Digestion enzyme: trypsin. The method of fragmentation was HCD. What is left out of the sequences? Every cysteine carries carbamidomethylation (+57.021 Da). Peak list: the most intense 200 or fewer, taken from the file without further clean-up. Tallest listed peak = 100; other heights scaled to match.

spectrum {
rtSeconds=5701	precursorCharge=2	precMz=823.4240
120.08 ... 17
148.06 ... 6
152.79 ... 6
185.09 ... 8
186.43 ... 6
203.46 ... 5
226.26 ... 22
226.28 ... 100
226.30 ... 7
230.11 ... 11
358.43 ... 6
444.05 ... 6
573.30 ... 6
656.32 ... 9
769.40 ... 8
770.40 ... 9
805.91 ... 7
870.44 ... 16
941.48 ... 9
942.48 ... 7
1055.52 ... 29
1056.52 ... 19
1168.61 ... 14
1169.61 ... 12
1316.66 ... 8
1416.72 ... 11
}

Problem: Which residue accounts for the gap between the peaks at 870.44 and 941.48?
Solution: The step is 71.04; alanine (A) has residue mass 71.04 and matches it.

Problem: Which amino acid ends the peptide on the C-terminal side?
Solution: Residue: arginine (R).

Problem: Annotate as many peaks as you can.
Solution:
y5: 656.32
y6: 769.40
y7: 870.44
y8: 941.48
y9: 1055.52
y10: 1168.61
y12: 1416.72
b2: 230.11
b5-H2O: 573.30
immonium F: 120.08
y8 isotope: 942.48
y9 isotope: 1056.52
y10 isotope: 1169.61

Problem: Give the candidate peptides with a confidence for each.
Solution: {"QTTFLNATIYNFGR": "99%"}

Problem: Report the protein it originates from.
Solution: DNA-directed RNA polymerase subunit beta'' (rpoC2, Q7PCJ6, Chlamydomonas reinhardtii), residues 2398 to 2411.

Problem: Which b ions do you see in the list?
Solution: b2.

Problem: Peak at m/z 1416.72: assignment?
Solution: Peak at m/z 1416.72, assigned y12: the last 12 residues (TFLNATIYNFGR), charge 1+.